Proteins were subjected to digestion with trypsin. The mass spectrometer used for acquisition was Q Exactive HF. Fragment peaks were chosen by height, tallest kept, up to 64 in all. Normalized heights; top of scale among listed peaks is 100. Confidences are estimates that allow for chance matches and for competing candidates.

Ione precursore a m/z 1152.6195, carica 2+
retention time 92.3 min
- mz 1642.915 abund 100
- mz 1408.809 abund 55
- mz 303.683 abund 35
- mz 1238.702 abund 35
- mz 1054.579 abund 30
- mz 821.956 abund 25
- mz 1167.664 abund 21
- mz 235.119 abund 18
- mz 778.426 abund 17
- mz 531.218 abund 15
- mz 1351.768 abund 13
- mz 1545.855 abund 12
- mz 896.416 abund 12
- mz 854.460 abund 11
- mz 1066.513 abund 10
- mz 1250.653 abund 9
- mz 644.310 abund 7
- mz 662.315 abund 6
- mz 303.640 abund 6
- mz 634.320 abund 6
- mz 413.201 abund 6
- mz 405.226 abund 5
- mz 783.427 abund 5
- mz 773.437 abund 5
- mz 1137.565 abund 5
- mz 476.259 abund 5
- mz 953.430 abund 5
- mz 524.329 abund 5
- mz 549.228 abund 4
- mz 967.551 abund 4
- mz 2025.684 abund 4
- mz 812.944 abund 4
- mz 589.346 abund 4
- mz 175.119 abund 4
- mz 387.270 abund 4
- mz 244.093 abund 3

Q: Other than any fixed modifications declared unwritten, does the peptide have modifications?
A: No reportable modification.

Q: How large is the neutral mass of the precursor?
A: The calculation (m/z − 1.00728) × 2 returns 2303.224 Da.

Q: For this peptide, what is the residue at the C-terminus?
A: Arginine, R.

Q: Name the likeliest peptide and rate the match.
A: TGGEFGLPHGLAISIAMQHVIR
Assignment confidence: 99%

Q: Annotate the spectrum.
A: 175.119: y1 | 387.270: y3 | 524.329: y4 | 783.427: y6 | 854.460: y7 | 967.551: y8 | 1054.579: y9 | 1167.664: y10 | 1238.702: y11 | 1351.768: y12 | 1408.809: y13 | 1545.855: y14 | 773.437: y14++ | 1642.915: y15 | 821.956: y15++ | 549.228: b6 | 662.315: b7 | 896.416: b9 | 953.430: b10 | 1066.513: b11 | 1137.565: b12 | 1250.653: b13 | 812.944: y15-H2O++ | 531.218: b6-H2O | 644.310: b7-H2O | 634.320: a7 | 235.119: internal-PH | 244.093: internal-GGE | 405.226: internal-GLPH | 476.259: internal-PHGLA | 589.346: internal-PHGLAI

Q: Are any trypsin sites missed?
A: There are none.

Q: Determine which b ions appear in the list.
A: b6, b7, b9, b10, b11, b12 and b13.

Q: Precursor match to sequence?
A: The error is +1.6 ppm, given a calculated m/z of 1152.6177.